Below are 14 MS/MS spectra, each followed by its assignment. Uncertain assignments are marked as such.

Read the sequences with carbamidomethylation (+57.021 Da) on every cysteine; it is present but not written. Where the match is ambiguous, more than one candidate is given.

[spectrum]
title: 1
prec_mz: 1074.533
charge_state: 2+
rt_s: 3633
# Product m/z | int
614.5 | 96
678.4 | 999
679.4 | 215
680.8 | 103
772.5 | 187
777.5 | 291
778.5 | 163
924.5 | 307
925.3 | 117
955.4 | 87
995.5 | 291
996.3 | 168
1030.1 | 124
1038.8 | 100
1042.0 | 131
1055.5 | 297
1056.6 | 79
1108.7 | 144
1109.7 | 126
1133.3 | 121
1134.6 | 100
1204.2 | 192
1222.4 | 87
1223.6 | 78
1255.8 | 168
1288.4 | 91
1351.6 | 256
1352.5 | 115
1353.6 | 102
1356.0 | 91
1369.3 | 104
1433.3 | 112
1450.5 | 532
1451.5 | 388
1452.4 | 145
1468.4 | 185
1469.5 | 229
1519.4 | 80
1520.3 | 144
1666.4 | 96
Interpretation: YGTGTFYTFLAFVPSTVM(ox)K at M+2
Estimated probability: 90%
Monoisotopic mass: 2145.0493 Da | Source protein: Uncharacterized protein (Tb06.30P15.340, Q586I0) | Protein positions: 202-220 | Residues whose order the peaks leave open: Y1-T8, P14-K19
Fragment ions: 678.4: y6 | 777.5: y7 | 924.5: y8 | 995.5: y9 | 1108.7: y10 | 1255.8: y11 | 1222.4: b11 | 772.5: b7-H2O | 1351.6: b12-H2O | 679.4: y6 isotope | 778.5: y7 isotope | 925.3: y8 isotope | 996.3: y9 isotope | 1109.7: y10 isotope | 1223.6: b11 isotope | 1352.5: b12-H2O isotope

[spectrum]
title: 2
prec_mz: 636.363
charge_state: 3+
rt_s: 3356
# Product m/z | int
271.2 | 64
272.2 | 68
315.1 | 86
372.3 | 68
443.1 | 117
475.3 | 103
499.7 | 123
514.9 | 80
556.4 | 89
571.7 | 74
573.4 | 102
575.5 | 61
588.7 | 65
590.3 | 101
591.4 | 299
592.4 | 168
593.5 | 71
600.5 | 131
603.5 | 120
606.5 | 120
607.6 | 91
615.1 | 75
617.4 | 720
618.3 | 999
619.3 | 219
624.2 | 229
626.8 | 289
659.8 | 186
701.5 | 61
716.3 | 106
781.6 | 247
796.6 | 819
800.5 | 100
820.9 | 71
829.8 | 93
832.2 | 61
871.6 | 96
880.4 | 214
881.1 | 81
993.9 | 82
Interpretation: DGAAPPTTPNIAVLLQVTK at M+1
Estimated probability: 90%
Monoisotopic mass: 1905.0571 Da | Residues whose order the peaks leave open: D1-A3, P5-I11, Q16-T18
Fragment ions: 475.3: y4 | 701.5: y6 | 800.5: y7 | 871.6: y8 | 796.6: y15++ | 832.2: y16++ | 315.1: b4 | 603.5: b13++ | 659.8: b14++ | 716.3: b15++ | 880.4: b18++ | 820.9: b17-H2O++

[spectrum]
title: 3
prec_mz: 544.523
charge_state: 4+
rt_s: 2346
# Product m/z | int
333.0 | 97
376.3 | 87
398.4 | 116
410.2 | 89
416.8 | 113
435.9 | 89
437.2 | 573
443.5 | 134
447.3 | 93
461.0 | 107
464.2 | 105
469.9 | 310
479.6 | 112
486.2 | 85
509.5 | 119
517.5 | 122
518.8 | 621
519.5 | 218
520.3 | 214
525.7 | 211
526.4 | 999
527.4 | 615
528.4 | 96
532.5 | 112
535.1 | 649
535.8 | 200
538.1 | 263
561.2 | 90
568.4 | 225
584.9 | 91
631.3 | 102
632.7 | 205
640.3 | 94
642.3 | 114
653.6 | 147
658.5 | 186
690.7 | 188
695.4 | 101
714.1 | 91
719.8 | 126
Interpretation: QKVYEFDEVYPPHAPQAR at M+1
Estimated probability: 90%
Monoisotopic mass: 2173.0593 Da | Source protein: Kinesin-like protein (Tb10.61.1750, Q388B7) | Protein positions: 529-546 | Residues whose order the peaks leave open: Q1-F6, D7-E8, P11-R18
Fragment ions: 437.2: y8++ | 518.8: y9++ | 568.4: y10++ | 398.4: b6++

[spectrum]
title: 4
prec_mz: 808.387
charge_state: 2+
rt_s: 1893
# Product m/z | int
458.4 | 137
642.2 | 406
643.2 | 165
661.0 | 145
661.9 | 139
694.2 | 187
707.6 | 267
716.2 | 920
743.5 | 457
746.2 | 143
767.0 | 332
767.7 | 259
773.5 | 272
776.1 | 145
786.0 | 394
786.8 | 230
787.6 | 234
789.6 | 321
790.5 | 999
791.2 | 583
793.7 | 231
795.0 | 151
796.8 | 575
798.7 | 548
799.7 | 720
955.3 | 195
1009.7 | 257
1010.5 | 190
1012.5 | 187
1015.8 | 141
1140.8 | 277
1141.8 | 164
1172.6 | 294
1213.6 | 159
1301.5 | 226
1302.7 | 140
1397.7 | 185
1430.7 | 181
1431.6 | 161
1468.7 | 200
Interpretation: AIEEYNKYEQEAK at M+1
Estimated probability: 99%
Monoisotopic mass: 1613.7573 Da | Source protein: Transcription elongation factor S-II, putative (28H13.140, Q586X9) | Protein positions: 249-261 | Residues whose order the peaks leave open: A1-I2, N6-E9, Q10-E11
Fragment ions: 1009.7: y8 | 1172.6: y9 | 1301.5: y10 | 1430.7: y11 | 716.2: y11++ | 1140.8: b9 | 1397.7: b11 | 1468.7: b12 | 798.7: prec-H2O++ | 1010.5: y8 isotope | 1141.8: b9 isotope | 1431.6: y11 isotope

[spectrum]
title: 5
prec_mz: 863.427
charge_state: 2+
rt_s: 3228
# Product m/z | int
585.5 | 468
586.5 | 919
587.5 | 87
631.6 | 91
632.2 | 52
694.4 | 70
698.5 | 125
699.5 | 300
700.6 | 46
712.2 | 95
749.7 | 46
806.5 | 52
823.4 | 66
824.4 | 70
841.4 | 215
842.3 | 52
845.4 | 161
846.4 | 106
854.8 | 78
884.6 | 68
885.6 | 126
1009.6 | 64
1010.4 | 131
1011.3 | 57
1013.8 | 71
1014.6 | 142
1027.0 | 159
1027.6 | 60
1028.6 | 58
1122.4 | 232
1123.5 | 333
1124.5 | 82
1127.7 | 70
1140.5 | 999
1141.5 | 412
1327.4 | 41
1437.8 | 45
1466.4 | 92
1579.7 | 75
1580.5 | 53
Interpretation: NSSYFIEWIPNN(deam)IK
Estimated probability: 60%
Other contenders: NSSYFIEWIPN(deam)NIK [35%]
Source protein: Tubulin beta chain (TB927.1.2330, Q4GYY6) | Protein positions: 337-350
Fragment ions (best match): 586.5: y5 | 699.5: y6 | 885.6: y7 | 1014.6: y8 | 1127.7: y9 | 1437.8: y11 | 806.5: y13++ | 712.2: b6 | 841.4: b7 | 1027.6: b8 | 1140.5: b9 | 1466.4: b12 | 1579.7: b13 | 694.4: b6-H2O | 823.4: b7-H2O | 824.4: b7-NH3 | 1009.6: b8-H2O | 1010.4: b8-NH3 | 1122.4: b9-H2O | 1123.5: b9-NH3 | 587.5: y5 isotope | 700.6: y6 isotope | 842.3: b7 isotope | 1011.3: b8-NH3 isotope | 1124.5: b9-NH3 isotope | 1141.5: b9 isotope | 1580.5: b13 isotope

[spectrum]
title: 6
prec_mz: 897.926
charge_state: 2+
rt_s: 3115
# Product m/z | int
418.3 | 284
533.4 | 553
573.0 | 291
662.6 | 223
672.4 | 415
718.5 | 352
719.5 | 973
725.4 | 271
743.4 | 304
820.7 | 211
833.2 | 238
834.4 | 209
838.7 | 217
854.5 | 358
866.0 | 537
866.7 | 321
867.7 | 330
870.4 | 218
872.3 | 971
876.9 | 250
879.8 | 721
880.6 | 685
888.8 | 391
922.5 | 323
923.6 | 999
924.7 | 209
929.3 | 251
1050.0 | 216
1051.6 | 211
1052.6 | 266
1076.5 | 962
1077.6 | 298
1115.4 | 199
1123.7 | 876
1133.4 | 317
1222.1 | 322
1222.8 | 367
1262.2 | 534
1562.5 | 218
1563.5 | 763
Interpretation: SCVIIVAEGFGQ(deam)DWGR
Estimated probability: 98%
Monoisotopic mass: 1793.8407 Da | Source protein: ATP-dependent 6-phosphofructokinase (pfk, O15648) | Protein positions: 318-333 | Residues whose order the peaks leave open: S1-I5, G15-R16
Fragment ions: 418.3: y3 | 533.4: y4 | 662.6: y5 | 719.5: y6 | 923.6: y8 | 1052.6: y9 | 1123.7: y10 | 1222.8: y11 | 573.0: b5 | 672.4: b6 | 743.4: b7 | 872.3: b8 | 929.3: b9 | 1076.5: b10 | 1133.4: b11 | 1563.5: b14 | 725.4: b7-H2O | 1115.4: b11-H2O | 854.5: y15++ or b8-H2O | 888.8: prec-H2O++ | 924.7: y8 isotope | 1077.6: b10 isotope

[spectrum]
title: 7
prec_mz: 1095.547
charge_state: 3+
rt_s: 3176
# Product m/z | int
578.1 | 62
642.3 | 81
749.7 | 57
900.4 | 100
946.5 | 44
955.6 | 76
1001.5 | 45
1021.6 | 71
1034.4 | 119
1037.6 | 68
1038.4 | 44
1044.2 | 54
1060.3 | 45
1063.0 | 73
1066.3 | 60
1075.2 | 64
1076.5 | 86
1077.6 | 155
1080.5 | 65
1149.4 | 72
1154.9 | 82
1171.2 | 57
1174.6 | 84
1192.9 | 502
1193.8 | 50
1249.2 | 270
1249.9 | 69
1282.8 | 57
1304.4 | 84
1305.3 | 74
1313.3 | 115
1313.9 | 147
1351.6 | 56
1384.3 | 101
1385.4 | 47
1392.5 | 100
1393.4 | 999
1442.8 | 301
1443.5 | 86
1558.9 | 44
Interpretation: GNDIVCQLSTESAAEALLEKPPVVNECALR at M+1
Estimated probability: 85%
Monoisotopic mass: 3282.6224 Da | Source protein: NTF2 domain-containing protein (Tb10.70.5500, Q38C20) | Protein positions: 553-582 | Residues whose order the peaks leave open: N2-I4, T10-E11, A13-E19, P21-R30
Fragment ions: 578.1: y10++ | 1282.8: y11 | 1034.4: y19++ | 1149.4: y21++ | 1192.9: y22++ | 1249.2: y23++ | 1313.3: y24++ | 1393.4: y25++ | 1442.8: y26++ | 1076.5: y29+++ | 900.4: b8 | 1304.4: b12 | 1001.5: b19++ | 1384.3: y25-H2O++ | 642.3: b6-NH3 or y11++ | 1305.3: b12 isotope

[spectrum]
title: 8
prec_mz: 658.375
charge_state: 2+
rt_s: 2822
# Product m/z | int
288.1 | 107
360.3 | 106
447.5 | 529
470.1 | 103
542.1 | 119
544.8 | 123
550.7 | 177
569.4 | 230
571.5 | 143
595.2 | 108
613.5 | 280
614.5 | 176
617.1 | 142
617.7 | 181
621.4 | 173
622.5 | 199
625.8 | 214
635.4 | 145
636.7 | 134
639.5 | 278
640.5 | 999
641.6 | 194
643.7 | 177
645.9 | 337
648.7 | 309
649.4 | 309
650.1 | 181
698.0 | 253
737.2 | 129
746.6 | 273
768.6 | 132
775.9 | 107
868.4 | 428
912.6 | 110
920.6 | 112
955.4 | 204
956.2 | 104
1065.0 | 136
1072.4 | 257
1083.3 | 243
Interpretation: TLQLLEGISQGR at M+1
Estimated probability: 95%
Monoisotopic mass: 1313.7303 Da | Source protein: Uncharacterized protein (Tb07.13M20.330, Q57YB4) | Protein positions: 81-92 | Residues whose order the peaks leave open: T1-L2, Q3-L5, E6-I8, Q10-R12
Fragment ions: 360.3: y3 | 447.5: y4 | 550.7: y10++ | 569.4: b5 | 868.4: b8 | 955.4: b9 or y9-NH3 | 648.7: prec-H2O++

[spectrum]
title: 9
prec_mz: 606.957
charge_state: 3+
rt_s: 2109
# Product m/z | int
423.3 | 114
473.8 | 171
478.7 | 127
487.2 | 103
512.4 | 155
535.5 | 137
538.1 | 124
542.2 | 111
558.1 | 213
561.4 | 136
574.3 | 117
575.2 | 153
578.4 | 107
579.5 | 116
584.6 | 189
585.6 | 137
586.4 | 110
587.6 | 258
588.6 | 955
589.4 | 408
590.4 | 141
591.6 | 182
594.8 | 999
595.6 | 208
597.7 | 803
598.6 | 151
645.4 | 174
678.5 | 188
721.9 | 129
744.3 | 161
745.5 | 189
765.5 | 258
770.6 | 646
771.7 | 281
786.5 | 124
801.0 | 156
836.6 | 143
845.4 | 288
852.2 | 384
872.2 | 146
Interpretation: GAAASSEAVQTPTDDELR at M+1
Estimated probability: 85%
Monoisotopic mass: 1816.8439 Da | Source protein: TFIIS N-terminal domain-containing protein (Tb07.22O10.480, Q57XM9) | Protein positions: 49-66 | Residues whose order the peaks leave open: G1-E7, Q10-T11, P12-R18
Fragment ions: 538.1: y9++ | 587.6: y10++ | 574.3: b7 | 645.4: b8 | 744.3: b9 | 487.2: b11++ | 845.4: y7 or y16++

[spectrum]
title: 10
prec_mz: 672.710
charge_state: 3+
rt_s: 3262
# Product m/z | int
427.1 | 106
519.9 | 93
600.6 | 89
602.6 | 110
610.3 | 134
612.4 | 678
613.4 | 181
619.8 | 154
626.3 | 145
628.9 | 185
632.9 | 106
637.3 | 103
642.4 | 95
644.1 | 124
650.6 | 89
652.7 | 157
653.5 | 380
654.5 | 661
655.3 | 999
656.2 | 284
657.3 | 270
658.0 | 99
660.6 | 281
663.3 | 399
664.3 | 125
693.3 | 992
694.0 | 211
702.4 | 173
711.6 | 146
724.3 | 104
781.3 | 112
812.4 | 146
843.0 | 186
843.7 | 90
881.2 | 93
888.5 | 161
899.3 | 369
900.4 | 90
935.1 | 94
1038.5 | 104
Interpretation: TPLTGATFVADETVPALLAK at M+1
Estimated probability: 90%
Monoisotopic mass: 2014.0987 Da | Source protein: Pre-mRNA-processing factor 19 (30J2.70, Q585U7) | Protein positions: 56-75 | Residues whose order the peaks leave open: T1-T7, F8-V9, A10-E12, P15-L17
Fragment ions: 612.4: y6 | 711.6: y7 | 812.4: y8 | 642.4: b7 | 888.5: b9 | 602.6: b12++ | 652.7: b13++ | 702.4: b14++ | 843.0: b17++ | 899.3: b18++ | 935.1: b19++ | 693.3: b14-H2O++ or y7-H2O | 613.4: y6 isotope

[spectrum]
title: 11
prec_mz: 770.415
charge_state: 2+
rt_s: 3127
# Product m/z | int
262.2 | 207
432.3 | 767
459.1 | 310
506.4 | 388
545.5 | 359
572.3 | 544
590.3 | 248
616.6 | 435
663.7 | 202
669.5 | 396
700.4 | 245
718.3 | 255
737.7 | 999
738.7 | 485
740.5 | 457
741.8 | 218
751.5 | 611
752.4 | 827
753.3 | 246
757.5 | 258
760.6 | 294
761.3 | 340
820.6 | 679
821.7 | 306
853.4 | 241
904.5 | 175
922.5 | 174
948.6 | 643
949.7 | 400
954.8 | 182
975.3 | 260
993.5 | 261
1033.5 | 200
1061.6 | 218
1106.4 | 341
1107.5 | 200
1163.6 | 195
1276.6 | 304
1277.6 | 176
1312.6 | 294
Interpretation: IIDNETLAYFIAR at M+1
Estimated probability: 99%
Monoisotopic mass: 1537.8140 Da | Source protein: glycine--tRNA ligase (Tb11.01.1400, Q383W5) | Protein positions: 293-305 | Residues whose order the peaks leave open: D3-E5, T6-L7, F10-R13
Fragment ions: 506.4: y4 | 669.5: y5 | 740.5: y6 | 954.8: y8 | 1312.6: y11 | 1033.5: b9 | 1163.6: b10-NH3 | 853.4: y7 or b8-NH3 | 761.3: prec-H2O++

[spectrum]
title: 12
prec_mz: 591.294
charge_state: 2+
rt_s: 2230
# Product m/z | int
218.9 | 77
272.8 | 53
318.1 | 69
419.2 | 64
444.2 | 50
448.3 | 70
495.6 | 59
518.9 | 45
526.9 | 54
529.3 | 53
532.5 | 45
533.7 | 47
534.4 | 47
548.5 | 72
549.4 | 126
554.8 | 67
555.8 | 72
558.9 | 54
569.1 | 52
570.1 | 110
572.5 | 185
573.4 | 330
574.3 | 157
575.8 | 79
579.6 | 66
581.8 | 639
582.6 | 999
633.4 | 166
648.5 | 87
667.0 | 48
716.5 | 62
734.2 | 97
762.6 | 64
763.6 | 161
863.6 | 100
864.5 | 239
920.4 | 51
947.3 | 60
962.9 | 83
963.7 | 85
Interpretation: AFVTDVTN(deam)ASR
Estimated probability: 95%
Monoisotopic mass: 1180.5724 Da | Source protein: Glycerol kinase, glycosomal (GK, Q9NJP9) | Protein positions: 182-192 | Residues whose order the peaks leave open: A1-F2, N8-A9, S10-R11
Fragment ions: 448.3: y4 | 549.4: y5 | 648.5: y6 | 763.6: y7 | 864.5: y8 | 963.7: y9 | 318.1: b3 | 419.2: b4 | 534.4: b5 | 633.4: b6 | 920.4: b9 | 532.5: y5-NH3 | 716.5: b7-H2O | 582.6: prec-H2O++

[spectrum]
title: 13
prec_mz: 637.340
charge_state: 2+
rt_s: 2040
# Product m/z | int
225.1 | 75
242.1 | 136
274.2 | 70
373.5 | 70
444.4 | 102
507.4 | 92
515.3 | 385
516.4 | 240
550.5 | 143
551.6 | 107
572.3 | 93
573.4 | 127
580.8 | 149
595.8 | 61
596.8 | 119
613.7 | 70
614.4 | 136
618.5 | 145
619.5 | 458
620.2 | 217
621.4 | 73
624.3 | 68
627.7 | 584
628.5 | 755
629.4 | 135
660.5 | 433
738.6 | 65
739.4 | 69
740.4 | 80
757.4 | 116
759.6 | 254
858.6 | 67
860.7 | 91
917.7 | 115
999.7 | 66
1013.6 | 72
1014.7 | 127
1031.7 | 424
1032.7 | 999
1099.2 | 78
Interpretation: IQN(deam)GTVSEAVVR
Estimated probability: 98%
Monoisotopic mass: 1272.6674 Da | Source protein: Fructose-bisphosphate aldolase, glycosomal (ALD, P07752) | Protein positions: 164-175 | Residues whose order the peaks leave open: V11-R12
Fragment ions: 274.2: y2 | 373.5: y3 | 444.4: y4 | 573.4: y5 | 660.5: y6 | 759.6: y7 | 860.7: y8 | 917.7: y9 | 1032.7: y10 | 580.8: y11++ | 242.1: b2 | 515.3: b5 | 614.4: b6 | 1014.7: y10-H2O | 225.1: b2-NH3 | 628.5: prec-H2O++

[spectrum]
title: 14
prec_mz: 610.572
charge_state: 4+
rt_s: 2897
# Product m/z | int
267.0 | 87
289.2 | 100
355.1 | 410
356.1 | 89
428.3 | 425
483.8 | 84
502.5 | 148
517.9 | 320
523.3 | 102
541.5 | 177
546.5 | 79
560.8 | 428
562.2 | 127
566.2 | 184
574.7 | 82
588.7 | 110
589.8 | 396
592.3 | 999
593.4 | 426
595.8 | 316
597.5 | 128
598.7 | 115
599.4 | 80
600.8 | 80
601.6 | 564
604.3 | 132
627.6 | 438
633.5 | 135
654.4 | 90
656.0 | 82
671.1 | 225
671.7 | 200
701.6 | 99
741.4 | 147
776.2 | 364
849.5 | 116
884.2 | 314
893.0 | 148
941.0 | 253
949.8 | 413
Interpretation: LREQYPDRIM(ox)MTFSIIPSPK at M+1
Estimated probability: 60%
Other contenders: LREQYPDRIMM(ox)TFSIIPSPK at M+1 [25%]
Source protein: Tubulin beta chain (TB927.1.2330, Q4GYY6) | Protein positions: 155-174
Fragment ions (best match): 428.3: y4 | 541.5: y5 | 654.4: y6 | 741.4: y7 | 560.8: y10++ | 776.2: b12++ | 517.9: b12+++ | 849.5: b13++ | 893.0: b14++ | 595.8: b14+++ | 949.8: b15++ | 633.5: b15+++ | 523.3: y5-H2O | 884.2: b14-H2O++

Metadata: The sample comes from Trypanosoma brucei. The study characterises the Trypanosoma brucei ER-associated mRNA-binding protein ERBP1. Proteins co-purifying with TAP-tagged ERBP1 from bloodstream-form cells were identified by LC-MS in three independent experiments, with TAP-GFP cell lines as control. Sample conditions: material: bloodstream-form cells, affinity-purified protein complexes; extract: tandem affinity purification eluate. The proteins had been digested by trypsin. Instrument = LTQ Orbitrap; fragmentation = CID. Fragment m/z values are accurate only to about 0.5.